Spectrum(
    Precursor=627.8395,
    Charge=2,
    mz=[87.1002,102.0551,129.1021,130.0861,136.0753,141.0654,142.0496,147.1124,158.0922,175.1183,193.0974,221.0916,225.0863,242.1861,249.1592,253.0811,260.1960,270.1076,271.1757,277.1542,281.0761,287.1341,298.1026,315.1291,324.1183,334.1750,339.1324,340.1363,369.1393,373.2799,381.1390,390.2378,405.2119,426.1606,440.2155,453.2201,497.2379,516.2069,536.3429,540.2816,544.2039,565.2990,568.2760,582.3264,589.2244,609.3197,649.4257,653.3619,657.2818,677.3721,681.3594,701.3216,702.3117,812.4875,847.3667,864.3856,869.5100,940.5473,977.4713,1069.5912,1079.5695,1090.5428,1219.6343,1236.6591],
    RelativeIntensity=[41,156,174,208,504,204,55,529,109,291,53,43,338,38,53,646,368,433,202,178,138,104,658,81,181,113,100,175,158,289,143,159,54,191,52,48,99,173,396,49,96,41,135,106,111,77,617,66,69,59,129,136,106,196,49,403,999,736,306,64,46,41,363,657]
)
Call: QE[Carbamidomethyl]AGYLYLIK
Conf.: favoured
Competing matches: n/a
Fragment annotation: y1-H2O+ (129.1021), y1-NH3+ (130.0861), Y immonium (136.0753), y1+ (147.1124), internal GY-CO (193.0974), internal GY (221.0916), y2-H2O+ (242.1861), internal YL-CO (249.1592), y2+ (260.1960), internal YL (277.1542), a2+ (287.1341), b2-NH3+ (298.1026), b2+ (315.1291), internal GYL (334.1750), b3-NH3+ (369.1393), y3+ (373.2799), internal LYL (390.2378), internal AGYL (405.2119), b4-NH3+ (426.1606), internal YLY (440.2155), internal GYLY (497.2379), y4+ (536.3429), b5-NH3+ (589.2244), y5+ (649.4257), b6-H2O+ (701.3216), b6-NH3+ (702.3117), y6+ (812.4875), b7-H2O+ (864.3856), y7+ (869.5100), y8+ (940.5473), b8-H2O+ (977.4713)

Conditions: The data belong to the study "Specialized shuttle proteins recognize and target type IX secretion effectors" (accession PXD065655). organism=Flavobacterium johnsoniae. Sample conditions: strain: CJ1827 (streptomycin-resistant derivative of ATCC 17061); material: cell lysate; medium: Casitone Yeast Extract (CYE); extract: anti-GFP co-immunoprecipitation after DSSO cross-linking. Cleaved with trypsin. Spectra were acquired on Q Exactive Plus. Processing: isotope clusters collapsed and converted to charge 1; other peaks left as measured.